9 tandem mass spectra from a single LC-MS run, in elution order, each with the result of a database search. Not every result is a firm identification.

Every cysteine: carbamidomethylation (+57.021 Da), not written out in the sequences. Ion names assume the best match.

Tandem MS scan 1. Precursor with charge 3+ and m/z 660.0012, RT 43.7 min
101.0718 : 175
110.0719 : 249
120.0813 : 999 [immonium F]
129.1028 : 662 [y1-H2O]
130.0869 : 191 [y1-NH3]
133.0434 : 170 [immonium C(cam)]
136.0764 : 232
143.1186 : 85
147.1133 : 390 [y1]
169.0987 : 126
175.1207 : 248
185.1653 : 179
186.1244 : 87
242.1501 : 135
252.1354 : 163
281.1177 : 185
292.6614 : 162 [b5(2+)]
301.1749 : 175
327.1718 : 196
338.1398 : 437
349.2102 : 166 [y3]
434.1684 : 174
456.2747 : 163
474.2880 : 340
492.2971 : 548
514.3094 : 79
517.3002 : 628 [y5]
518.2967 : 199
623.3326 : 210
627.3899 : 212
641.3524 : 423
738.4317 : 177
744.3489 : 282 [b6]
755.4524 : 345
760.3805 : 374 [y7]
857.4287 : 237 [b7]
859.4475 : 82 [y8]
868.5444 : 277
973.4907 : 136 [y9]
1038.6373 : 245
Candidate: KINNNCIFNVNEPATTK selected as M+1, probability 90%
Mods: only the fixed ones

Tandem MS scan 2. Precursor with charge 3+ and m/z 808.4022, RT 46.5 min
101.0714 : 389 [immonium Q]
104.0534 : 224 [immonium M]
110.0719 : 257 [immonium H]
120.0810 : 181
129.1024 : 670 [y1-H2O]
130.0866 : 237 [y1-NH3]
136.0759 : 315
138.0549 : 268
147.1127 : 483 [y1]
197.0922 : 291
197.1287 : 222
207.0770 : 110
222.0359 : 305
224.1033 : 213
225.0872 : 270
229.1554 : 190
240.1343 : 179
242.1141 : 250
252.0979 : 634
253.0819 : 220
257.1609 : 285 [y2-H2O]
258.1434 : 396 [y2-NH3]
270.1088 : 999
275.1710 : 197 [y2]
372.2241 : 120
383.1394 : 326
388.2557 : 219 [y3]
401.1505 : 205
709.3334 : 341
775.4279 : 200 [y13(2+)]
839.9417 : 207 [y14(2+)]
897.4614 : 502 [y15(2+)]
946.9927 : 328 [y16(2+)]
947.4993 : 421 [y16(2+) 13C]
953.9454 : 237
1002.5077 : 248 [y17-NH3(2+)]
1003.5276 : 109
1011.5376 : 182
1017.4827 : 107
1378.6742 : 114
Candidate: [Acetyl]-QTMQVDEHARPQTTLEQLQK, probability 90%
Mods: acetylation on the N-terminus; Mass error: -2.6 ppm

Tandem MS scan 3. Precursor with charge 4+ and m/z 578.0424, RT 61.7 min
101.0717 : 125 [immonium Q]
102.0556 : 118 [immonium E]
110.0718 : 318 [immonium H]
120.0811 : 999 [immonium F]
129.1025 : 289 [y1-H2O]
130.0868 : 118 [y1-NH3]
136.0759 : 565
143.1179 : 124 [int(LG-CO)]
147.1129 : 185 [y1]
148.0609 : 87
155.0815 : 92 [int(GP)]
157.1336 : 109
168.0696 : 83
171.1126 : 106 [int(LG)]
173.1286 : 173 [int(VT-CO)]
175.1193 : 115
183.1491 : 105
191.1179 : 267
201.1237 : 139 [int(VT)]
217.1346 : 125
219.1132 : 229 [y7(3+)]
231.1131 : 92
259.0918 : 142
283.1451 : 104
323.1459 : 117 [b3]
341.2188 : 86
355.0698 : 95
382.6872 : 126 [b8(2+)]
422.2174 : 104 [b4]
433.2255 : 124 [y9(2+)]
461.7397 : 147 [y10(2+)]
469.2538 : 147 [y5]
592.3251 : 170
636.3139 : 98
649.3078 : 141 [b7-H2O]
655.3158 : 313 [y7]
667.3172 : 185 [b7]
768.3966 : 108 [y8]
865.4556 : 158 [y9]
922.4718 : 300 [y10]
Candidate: GQHVTGSPFQFTVGPLGEGGAHK selected as M+1, probability 90%
Mods: none

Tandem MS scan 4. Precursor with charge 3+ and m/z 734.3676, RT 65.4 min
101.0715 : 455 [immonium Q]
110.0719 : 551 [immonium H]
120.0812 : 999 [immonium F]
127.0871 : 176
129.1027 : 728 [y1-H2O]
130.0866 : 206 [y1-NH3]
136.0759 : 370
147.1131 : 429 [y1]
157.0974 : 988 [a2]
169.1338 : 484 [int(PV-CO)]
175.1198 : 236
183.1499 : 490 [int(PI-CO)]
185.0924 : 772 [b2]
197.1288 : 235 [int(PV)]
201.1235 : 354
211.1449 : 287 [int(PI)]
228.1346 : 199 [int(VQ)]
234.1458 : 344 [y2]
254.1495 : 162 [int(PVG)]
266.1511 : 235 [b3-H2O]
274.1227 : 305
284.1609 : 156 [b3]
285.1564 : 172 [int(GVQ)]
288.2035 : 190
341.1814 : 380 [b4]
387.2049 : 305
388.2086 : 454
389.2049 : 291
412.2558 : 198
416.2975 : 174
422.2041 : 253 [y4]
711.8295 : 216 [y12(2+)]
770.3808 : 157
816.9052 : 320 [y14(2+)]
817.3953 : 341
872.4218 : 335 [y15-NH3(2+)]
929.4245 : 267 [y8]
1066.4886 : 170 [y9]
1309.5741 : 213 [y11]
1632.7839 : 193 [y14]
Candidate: SPVGVQPILNEHTFCVGMSK selected as M+1, probability 90%
Mods: only the fixed ones

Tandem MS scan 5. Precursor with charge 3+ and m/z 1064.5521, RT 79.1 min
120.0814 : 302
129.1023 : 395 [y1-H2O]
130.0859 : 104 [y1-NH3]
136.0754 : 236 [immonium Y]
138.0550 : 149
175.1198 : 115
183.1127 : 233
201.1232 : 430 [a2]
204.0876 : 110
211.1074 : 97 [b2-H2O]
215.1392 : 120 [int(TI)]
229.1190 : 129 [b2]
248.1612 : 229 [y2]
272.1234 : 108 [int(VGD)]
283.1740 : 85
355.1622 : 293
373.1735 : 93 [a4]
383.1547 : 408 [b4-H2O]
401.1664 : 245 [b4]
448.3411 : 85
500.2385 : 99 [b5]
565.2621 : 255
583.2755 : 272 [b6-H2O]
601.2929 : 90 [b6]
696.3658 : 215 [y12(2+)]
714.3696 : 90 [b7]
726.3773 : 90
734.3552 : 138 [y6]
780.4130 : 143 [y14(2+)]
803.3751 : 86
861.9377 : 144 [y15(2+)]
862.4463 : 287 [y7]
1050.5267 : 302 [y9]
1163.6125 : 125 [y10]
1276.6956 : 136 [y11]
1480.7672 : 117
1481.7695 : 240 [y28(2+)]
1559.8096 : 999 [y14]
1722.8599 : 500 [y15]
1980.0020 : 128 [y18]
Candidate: EVGDVTIVVNNAGTVYPADLLSTKDEEITK selected as M+1, probability 90%
Mods: none

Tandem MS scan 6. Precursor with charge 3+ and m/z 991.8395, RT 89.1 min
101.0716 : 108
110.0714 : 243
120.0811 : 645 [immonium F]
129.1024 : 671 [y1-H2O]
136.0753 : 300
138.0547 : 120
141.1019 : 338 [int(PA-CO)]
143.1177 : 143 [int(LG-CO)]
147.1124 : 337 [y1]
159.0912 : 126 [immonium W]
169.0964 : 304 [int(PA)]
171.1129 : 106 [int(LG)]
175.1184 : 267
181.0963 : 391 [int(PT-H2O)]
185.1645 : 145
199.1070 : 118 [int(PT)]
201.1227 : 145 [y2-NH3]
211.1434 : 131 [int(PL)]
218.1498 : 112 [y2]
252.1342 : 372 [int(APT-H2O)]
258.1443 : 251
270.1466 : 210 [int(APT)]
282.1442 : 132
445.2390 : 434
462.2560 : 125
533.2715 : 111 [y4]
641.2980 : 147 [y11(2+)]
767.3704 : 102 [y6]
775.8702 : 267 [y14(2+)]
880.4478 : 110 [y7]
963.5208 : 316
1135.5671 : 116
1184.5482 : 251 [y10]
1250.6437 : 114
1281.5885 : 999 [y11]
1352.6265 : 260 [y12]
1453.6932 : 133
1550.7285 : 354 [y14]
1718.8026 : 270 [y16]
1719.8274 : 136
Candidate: [Acetyl]-M[Oxidation]DMKPLVVLGLPAPTAPSGCLSFWEAK, probability 60%; [Acetyl]-MDM[Oxidation]KPLVVLGLPAPTAPSGCLSFWEAK, probability 30%

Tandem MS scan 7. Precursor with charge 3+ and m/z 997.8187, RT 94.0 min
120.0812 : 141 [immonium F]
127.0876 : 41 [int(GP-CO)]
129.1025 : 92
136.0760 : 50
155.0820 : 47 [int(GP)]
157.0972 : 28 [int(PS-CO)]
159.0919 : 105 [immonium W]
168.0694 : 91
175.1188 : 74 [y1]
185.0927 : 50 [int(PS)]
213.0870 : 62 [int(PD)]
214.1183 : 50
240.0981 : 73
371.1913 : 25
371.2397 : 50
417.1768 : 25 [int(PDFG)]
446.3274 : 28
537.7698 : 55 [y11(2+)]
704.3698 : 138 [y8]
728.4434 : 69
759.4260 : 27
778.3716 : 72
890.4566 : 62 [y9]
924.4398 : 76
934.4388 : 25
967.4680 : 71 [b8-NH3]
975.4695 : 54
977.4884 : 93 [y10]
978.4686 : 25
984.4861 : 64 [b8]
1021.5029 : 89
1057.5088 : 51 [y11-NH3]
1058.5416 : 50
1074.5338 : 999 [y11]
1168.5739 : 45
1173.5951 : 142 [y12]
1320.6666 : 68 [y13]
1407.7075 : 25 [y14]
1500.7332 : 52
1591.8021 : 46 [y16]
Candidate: [Carbamyl]-KLQQADWAPDFGPSSFVPSWGATATGAR, probability 90%
Mods: carbamylation on the N-terminus; Mass error: +1.1 ppm

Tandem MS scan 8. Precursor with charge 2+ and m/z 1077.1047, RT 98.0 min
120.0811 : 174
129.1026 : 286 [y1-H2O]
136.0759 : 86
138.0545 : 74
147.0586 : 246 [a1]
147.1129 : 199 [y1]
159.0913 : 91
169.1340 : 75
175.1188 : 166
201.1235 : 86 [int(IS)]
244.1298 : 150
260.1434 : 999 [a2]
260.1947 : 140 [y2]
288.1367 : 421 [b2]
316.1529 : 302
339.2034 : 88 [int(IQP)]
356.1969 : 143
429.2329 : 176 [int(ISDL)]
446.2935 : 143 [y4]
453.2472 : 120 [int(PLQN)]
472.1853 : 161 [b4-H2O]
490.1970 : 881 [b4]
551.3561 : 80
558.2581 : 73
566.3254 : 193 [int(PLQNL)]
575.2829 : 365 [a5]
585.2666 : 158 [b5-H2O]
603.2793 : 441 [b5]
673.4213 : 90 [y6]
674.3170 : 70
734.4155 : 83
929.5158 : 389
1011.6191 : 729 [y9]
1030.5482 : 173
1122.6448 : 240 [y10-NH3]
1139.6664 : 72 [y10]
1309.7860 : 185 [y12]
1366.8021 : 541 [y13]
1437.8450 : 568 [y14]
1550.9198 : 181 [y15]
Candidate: [Carbamyl]-MISDLIAGGIQPLQNLSVLK, probability 99%
Mods: carbamylation on the N-terminus; Mass error: +1.1 ppm

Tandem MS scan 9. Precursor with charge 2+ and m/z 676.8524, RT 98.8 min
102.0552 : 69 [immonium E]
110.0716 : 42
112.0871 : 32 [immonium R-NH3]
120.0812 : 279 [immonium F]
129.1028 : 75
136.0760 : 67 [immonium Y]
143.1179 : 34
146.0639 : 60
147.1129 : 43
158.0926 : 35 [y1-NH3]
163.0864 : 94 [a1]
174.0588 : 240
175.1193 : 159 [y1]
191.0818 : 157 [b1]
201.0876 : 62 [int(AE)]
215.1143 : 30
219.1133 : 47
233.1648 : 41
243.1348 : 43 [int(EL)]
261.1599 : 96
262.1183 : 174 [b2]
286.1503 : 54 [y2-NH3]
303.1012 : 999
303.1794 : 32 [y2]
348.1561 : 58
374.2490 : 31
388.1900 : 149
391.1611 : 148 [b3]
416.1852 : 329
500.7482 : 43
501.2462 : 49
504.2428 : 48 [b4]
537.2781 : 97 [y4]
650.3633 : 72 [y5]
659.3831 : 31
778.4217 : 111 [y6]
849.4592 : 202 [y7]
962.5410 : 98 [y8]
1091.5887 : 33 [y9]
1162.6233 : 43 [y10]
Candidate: [Carbamyl]-FAELAQIYAQR, probability 99%
Mods: carbamylation on the N-terminus; Mass error: +1.3 ppm

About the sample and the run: Sample organism: Homo sapiens. Experimental condition: material: liver tissue; method: LC-MS/MS, Q Exactive HF. Enzyme: trypsin. Fragmented using HCD.